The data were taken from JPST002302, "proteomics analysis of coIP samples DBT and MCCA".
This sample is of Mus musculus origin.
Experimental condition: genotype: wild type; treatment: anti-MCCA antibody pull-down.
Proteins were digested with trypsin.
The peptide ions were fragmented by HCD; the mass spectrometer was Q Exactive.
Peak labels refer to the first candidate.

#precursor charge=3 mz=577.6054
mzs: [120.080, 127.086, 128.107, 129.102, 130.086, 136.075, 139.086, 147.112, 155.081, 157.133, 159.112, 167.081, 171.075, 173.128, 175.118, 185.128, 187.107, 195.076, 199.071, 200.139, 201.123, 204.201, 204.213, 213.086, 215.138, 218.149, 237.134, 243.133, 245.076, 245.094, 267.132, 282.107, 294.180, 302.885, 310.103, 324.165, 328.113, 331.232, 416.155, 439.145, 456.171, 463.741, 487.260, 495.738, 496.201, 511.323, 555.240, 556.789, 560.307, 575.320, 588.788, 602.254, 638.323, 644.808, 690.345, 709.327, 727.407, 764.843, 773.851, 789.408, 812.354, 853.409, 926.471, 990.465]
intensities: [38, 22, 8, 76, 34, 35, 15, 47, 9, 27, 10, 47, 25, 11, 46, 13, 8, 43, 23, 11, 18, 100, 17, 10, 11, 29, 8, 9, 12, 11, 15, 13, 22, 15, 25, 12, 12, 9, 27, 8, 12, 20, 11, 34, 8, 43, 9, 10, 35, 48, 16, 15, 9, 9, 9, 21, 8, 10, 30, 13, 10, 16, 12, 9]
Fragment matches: y1 = 147.112, y2 = 218.149, y3 = 331.232, y5 = 575.320, y6 = 690.345, y7 = 853.409, y8 = 990.465, y8^2 = 495.738, y10^2 = 588.788, y11^2 = 638.323, b1 = 155.081, b4 = 456.171, b5 = 555.240, y1-H2O = 129.102, y1-NH3 = 130.086, y2-H2O = 200.139, y2-NH3 = 201.123, y5-CH4SO = 511.323, y7-CH4SO = 789.408, y8-CH4SO = 926.471, y8-CH4SO^2 = 463.741, y10-CH4SO^2 = 556.789, b2-NH3 = 195.076, b3-NH3 = 310.103, b4-NH3 = 439.145, a1 = 127.086, int SVH = 324.165, int HYD = 416.155, Imm-Y = 136.075
Proposed peptide: (+26)-QGDEVSVHYDPM(ox)IAK (medium) or (+26)-QGDEVSVHYDP(ox)MIAK (very low)
Same sequence; the site is what is uncertain.
Protein: Methylcrotonoyl-CoA carboxylase subunit alpha, mitochondrial (Mccc1, Q99MR8); Position in protein: 418-432; Organism: Mus musculus; Observed mass: 1729.794 Da